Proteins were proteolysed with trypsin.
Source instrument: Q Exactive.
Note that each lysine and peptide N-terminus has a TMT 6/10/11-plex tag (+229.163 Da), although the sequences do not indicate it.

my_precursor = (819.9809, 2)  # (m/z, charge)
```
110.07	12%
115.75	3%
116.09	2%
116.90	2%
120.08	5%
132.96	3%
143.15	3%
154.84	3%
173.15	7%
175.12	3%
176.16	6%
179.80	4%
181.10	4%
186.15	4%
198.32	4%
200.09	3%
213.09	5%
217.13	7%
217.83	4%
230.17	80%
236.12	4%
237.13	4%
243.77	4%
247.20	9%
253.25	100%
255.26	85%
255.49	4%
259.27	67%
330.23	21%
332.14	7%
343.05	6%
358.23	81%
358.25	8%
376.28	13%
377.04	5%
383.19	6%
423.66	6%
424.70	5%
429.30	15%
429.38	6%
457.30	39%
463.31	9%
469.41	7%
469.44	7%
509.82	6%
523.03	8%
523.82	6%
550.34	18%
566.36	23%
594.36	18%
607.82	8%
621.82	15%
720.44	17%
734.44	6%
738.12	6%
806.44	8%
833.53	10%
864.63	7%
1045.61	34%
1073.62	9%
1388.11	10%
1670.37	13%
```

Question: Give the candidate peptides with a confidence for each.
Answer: QVHPDIGISSK
Confidence: confident

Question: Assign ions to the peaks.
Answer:
358.23,b1
230.17,intact tag
457.30,b2
1045.61,y8
566.36,a3
330.23,a1
594.36,b3
550.34,y3
720.44,y5
429.30,a2
376.28,y1
110.07,Imm-H
833.53,y6
463.31,y2
806.44,b5
383.19,internal PDIG

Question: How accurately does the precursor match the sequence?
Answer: Computed m/z 819.9826, giving -2.1 ppm error.

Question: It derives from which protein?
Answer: Histone H2B (Fragments) (HIS2B, Q99285, Pisum sativum), residues 42 to 52 (other genes whose proteins hold it: 17).

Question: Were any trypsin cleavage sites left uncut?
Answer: No.

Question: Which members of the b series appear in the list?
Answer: b1, b2, b3 and b5.